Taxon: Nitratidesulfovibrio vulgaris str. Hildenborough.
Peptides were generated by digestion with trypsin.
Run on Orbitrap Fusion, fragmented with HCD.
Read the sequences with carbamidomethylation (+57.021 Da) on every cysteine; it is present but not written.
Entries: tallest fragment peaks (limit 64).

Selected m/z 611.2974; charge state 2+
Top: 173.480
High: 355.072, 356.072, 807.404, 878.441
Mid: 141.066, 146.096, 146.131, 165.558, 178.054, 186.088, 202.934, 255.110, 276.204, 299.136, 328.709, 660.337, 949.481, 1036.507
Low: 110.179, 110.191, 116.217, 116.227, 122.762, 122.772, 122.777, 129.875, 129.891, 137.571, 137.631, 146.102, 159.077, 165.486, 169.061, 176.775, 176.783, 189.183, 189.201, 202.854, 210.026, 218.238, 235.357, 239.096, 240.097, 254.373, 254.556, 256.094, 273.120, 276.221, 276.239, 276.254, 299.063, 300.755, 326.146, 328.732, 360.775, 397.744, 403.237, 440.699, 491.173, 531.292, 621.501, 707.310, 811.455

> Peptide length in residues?
A total of 11 residues.

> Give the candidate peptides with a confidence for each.
* ANSAAFEQQQK (prob. 0.99)

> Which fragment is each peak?
m/z 878.441: y7
m/z 807.404: y6
m/z 1036.507: y9
m/z 186.088: b2
m/z 660.337: y5
m/z 949.481: y8
m/z 255.110: b3-H2O
m/z 273.120: b3
m/z 169.061: b2-NH3
m/z 531.292: y4
m/z 326.146: b4-H2O
m/z 256.094: b3-NH3
m/z 403.237: y3

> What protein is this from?
Uncharacterized protein (DVU_1986, Q72AK6), residues 78 to 88.

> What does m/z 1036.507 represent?
The signal at m/z 1036.507 is annotated y9: the last 9 residues (SAAFEQQQK), charge 1+.

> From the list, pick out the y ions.
y3, y4, y5, y6, y7, y8 and y9.